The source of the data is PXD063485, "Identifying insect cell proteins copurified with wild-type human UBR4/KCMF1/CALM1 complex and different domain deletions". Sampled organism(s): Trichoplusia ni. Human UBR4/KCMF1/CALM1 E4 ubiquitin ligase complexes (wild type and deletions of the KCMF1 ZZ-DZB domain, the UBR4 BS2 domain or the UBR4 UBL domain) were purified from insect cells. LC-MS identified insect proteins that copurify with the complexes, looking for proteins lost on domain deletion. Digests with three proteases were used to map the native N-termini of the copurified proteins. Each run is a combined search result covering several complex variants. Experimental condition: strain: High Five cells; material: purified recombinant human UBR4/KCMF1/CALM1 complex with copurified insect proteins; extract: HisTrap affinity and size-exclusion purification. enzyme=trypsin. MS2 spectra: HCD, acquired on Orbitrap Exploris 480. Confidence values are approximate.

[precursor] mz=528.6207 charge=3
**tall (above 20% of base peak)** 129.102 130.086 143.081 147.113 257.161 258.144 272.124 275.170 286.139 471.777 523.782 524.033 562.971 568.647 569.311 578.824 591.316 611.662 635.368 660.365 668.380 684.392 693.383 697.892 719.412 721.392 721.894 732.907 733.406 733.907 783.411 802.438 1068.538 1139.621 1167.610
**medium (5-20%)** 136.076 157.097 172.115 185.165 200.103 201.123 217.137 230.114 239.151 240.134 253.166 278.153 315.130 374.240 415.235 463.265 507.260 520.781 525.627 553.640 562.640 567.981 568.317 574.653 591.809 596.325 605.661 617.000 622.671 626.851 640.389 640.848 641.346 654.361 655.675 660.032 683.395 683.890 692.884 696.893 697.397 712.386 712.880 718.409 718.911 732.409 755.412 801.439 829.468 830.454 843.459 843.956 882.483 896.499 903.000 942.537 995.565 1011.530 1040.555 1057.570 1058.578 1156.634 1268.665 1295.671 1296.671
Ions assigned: y1 +K 147.113, y2 +Q 275.170, y3 +V 374.240, y8 829.468, y8²⁺ 415.235, y9 +I 942.537, y9²⁺ 471.777, y10 +D 1057.570, y11 +V 1156.634, y11²⁺ 578.824, y12²⁺ +I 635.368, y13²⁺ +D 692.884, y14²⁺ +G 721.392, b1 +[Carbamyl]-V 143.081, b2 +G 200.103, b3 +D 315.130, y1-H2O 129.102, y1-NH3 130.086, y2-H2O 257.161, y2-NH3 258.144, y9-NH3²⁺ 463.265, y10-NH3 1040.555, y10-NH3²⁺ 520.781, y11-NH3 1139.621, y12-NH3²⁺ 626.851, y14-H2O²⁺ 712.386, y14-NH3²⁺ 712.880, internal GDI 286.139, y13²⁺ isotope 693.383, y14²⁺ isotope 721.894, y10 isotope 1058.578
Suggested sequence: [Carbamyl]-VGDIVDIRGNGAVQK (probable, 85%)
Modifications: carbamylation on the N-terminus
Mass error: -1.5 ppm
Matched intensity: 46%
Cleavages seen: 10 of 14
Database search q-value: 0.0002
Protein: Large ribosomal subunit protein eL21 (LOC113508567, A0A7E5X4C0)
Protein positions: 36-50
Order not shown by the fragments: R8-A12